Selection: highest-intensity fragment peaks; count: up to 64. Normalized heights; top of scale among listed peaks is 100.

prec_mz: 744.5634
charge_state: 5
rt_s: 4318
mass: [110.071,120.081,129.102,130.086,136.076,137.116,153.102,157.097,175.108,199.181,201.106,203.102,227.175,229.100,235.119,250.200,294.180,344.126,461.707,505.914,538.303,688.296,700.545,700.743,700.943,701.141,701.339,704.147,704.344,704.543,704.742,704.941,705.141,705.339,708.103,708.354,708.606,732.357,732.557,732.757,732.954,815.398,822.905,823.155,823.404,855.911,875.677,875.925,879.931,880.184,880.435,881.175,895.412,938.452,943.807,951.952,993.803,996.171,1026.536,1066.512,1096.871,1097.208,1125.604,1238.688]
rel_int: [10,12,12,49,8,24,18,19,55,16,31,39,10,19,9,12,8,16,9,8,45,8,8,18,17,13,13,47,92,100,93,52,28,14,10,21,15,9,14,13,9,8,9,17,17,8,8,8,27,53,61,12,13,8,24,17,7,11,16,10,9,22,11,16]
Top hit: TTPMDSTGVPHILEHTVLC[+57.0215]GSQKYPC[+57.0215]RDPFFK 0.90
PTMs: carbamidomethylation on C19 and carbamidomethylation on C26; Chemical formula: C164H252N44O49S3; Theoretical neutral mass: 3717.7742 Da; Matched intensity: 49%; Species: Homo sapiens; Residues the ladder does not order: P3-M4, D5-V9, P10-V17, G20-Y24, P25-D28, P29-F30, F31-K32
Fragment ions: imm H (110.071), imm F (120.081), y1-H2O (129.102), y1-NH3 (130.086), imm Y (136.076), a2 (175.108), b2 (203.102), y2 (294.180), internal PMD (344.126), y4 (538.303), y30⁵⁺ (704.147), y30⁵⁺ M+1 (704.344), y30⁵⁺ M+2 (704.543), y30⁵⁺ M+3 (704.742), y13²⁺ (815.398), y14²⁺ (895.412), y23³⁺ (943.807), y15²⁺ (951.952), y8 (1066.512), y28³⁺ (1096.871), y28³⁺ M+1 (1097.208)

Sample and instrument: The sample under study is from Homo sapiens. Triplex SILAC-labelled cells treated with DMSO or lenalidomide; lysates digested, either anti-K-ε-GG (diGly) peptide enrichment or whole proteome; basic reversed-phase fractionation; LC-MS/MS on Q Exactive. Recorded for this sample: extract: whole proteome; method: triplex SILAC (light/medium/heavy), basic reversed-phase fractionation, Q Exactive; silac mix: light DMSO, medium lenalidomide 1 uM, heavy lenalidomide 10 uM; fraction: 01. Protease: trypsin. Fragmentation | HCD.